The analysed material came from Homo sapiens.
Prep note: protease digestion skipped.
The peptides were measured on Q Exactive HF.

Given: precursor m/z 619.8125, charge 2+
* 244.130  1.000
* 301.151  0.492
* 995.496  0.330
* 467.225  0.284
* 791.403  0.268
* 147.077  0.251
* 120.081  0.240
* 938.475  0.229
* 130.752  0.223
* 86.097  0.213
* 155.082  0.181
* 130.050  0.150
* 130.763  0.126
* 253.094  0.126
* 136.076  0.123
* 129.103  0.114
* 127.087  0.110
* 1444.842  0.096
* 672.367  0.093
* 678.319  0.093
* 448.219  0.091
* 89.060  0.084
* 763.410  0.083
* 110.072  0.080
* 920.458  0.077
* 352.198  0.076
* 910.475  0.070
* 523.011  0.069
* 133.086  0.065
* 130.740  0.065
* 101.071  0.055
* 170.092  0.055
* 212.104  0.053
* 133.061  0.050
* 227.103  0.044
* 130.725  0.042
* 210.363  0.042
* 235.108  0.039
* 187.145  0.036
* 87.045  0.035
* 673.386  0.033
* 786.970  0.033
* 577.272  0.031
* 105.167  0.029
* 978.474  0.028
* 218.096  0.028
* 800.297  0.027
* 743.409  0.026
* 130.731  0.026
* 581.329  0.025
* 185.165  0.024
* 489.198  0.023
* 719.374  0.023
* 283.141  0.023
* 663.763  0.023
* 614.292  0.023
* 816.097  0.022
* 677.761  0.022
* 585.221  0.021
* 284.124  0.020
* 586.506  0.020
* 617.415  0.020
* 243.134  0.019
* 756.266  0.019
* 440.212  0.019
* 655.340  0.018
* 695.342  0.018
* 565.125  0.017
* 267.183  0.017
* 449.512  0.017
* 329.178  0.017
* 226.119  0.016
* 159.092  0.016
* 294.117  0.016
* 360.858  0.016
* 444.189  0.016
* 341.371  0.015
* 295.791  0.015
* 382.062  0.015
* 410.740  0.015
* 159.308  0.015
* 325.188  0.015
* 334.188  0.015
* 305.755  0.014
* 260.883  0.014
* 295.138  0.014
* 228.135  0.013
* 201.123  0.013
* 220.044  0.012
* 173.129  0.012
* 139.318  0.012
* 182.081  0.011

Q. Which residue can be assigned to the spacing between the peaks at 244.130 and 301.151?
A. A difference of 57.021 is observed; it matches glycine (G), residue mass 57.021.

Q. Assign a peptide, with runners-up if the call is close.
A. {"TLHDPNIFGPQ": 0.99}

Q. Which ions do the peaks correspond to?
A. y1 at 147.077, y2 at 244.130, y3 at 301.151, y4 at 448.219, b3 at 352.198, b4 at 467.225, b6 at 678.319, b7 at 791.403, b8 at 938.475, b9 at 995.496, y1-NH3 at 130.050, y2-H2O at 226.119, y2-NH3 at 227.103, y3-H2O at 283.141, y3-NH3 at 284.124, b3-H2O at 334.188, b8-H2O at 920.458, b9-NH3 at 978.474, a2 at 187.145, a7 at 763.410, a8 at 910.475, GP-CO internal at 127.087, GP internal at 155.082, PN internal at 212.104, NI internal at 228.135, HD internal at 253.094, PNI internal at 325.188, DPNI internal at 440.212, imm L/I at 86.097, imm Q at 101.071, imm H at 110.072, imm F at 120.081

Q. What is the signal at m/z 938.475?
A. That's b8 at m/z 938.475, in other words the first 8 residues (TLHDPNIF), charge 1+.